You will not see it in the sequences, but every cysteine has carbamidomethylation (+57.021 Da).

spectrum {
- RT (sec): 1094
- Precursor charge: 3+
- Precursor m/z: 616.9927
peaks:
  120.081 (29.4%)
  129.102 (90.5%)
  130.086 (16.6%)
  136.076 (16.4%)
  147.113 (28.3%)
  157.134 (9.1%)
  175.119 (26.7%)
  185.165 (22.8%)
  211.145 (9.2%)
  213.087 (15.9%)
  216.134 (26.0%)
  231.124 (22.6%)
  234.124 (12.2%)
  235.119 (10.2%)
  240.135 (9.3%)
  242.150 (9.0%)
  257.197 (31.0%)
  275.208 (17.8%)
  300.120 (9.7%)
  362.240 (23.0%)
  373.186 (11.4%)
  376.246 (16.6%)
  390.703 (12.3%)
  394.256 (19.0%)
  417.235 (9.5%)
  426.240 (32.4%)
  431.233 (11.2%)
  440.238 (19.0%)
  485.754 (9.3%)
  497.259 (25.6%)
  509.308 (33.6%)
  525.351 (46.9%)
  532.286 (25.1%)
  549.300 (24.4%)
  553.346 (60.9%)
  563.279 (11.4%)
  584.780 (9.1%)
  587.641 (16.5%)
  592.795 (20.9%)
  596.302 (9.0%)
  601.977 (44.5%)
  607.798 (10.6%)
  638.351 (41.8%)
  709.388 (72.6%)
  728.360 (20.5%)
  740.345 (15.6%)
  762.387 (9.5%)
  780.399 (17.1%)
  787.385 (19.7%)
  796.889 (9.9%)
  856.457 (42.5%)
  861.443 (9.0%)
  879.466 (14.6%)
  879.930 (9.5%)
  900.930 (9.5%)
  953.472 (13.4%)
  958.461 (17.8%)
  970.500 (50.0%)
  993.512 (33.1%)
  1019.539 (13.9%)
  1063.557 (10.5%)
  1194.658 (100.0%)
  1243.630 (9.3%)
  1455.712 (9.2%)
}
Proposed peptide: KKHPDSSVNFAEFSKK (prob. 0.99)
Molecular formula: C83H129N23O25; Monoisotopic mass: 1847.9530 Da; Mass error: +1.8 ppm; Protein match: High mobility group protein B2 (HMGB2, P26583); Residues: 29-44; Order not fixed by the main ion series: P4-D5
Labelled peaks:
147.113: y1
275.208: y2
362.240: y3
509.308: y4
638.351: y5
709.388: y6
856.457: y7
970.500: y8
485.754: y8^2
1243.630: y11
1455.712: y13
728.360: y13^2
796.889: y14^2
257.197: b2
129.102: b2^2
394.256: b3
780.399: b7
390.703: b7^2
879.466: b8
440.238: b8^2
993.512: b9
497.259: b9^2
130.086: y1-NH3
953.472: y8-NH3
376.246: b3-H2O
762.387: b7-H2O
431.233: b8-H2O^2
213.087: internal-PD
216.134: internal-SK
235.119: internal-HP
300.120: internal-PDS
120.081: Imm-F

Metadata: Sample organism: Homo sapiens. Recorded for this sample: clinical group: histologically normal; time: adult; material: natural killer cells; extract: basic reversed-phase peptide fractionation; method: basic reversed-phase fractionation, LTQ Orbitrap Elite; fraction: 14. Cleavage enzyme: trypsin. Fragmented using HCD.